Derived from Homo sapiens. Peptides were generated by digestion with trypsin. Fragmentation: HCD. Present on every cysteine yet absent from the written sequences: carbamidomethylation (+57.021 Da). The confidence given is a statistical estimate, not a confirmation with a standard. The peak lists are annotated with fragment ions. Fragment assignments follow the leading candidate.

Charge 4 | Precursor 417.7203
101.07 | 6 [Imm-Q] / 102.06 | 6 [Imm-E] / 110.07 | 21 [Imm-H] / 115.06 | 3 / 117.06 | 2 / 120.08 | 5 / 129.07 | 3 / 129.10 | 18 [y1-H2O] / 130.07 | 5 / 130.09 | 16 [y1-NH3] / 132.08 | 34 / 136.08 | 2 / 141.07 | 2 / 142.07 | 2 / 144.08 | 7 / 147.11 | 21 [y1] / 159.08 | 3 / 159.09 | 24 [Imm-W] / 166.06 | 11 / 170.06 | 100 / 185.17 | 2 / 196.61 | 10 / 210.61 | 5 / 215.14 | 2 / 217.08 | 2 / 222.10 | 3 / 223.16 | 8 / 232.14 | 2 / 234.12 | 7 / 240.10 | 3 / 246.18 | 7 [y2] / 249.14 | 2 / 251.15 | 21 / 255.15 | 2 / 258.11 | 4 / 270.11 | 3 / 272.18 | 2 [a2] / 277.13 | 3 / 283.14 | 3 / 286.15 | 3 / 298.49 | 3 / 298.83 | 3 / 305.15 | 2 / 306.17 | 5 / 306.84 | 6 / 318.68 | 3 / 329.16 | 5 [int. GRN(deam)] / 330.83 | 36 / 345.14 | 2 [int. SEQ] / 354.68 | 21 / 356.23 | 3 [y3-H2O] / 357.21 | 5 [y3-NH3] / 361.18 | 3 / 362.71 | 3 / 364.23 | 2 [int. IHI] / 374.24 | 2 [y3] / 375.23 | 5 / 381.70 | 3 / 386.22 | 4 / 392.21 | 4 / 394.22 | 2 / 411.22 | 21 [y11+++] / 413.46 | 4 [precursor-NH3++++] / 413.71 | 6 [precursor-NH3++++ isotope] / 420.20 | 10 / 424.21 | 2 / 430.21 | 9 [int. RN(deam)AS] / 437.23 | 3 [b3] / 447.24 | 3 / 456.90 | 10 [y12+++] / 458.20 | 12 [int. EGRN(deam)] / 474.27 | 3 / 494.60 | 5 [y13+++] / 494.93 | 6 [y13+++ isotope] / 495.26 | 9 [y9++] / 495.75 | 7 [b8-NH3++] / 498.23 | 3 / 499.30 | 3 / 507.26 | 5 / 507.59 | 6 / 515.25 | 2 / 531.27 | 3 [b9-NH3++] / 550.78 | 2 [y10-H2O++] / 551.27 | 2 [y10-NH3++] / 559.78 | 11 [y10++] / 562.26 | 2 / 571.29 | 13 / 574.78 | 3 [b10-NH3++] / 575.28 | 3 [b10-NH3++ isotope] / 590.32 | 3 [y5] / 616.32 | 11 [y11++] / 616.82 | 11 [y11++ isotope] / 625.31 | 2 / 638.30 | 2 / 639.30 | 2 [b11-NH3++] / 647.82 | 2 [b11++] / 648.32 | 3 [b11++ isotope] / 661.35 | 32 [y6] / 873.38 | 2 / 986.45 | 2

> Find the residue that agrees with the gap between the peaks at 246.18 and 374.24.
A difference of 128.06 is observed; it matches glutamine (Q), residue mass 128.06.

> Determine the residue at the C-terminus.
Lysine [K].

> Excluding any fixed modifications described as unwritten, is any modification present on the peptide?
Yes, this peptide carries deamidation on N8.

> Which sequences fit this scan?
WIHIEGRN(deam)ASEQVK
ID confidence: 0.99

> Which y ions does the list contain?
y1, y2, y3, y5, y6, y9, y10, y11, y12 and y13.

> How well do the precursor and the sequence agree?
The expected m/z is 417.7180, making the error +5.6 ppm.